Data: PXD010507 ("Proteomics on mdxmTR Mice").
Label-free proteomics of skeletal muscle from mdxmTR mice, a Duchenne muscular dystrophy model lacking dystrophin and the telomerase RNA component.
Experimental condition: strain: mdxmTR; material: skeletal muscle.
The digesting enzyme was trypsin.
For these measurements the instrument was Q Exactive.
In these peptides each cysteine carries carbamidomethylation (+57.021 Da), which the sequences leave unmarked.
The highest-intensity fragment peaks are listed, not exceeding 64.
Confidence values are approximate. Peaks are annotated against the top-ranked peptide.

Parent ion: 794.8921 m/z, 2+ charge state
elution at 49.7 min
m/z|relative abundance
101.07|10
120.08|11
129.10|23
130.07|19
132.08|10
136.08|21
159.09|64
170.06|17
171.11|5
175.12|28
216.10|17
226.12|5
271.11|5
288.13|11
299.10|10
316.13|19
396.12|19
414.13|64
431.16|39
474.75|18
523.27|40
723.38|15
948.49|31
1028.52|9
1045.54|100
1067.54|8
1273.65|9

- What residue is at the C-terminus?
  Arginine (R)

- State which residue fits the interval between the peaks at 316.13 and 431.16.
  The spacing comes out at 115.03. That corresponds to aspartate (D), residue mass 115.03.

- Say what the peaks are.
  175.12 [y1+ +R], 723.38 [y6+], 948.49 [y8+ +PQ], 474.75 [y8++], 1045.54 [y9+ +P], 523.27 [y9++], 1273.65 [y11+ +DL], 316.13 [b2+ +WE], 431.16 [b3+ +D], 1028.52 [y9-NH3+], 288.13 [a2+], 226.12 [int(PQ)], 101.07 [Q immonium], 136.08 [Y immonium], 159.09 [W immonium]

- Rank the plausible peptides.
  WEDLPPQAQSYVR
Confidence: very strong
Other possibilities: nothing close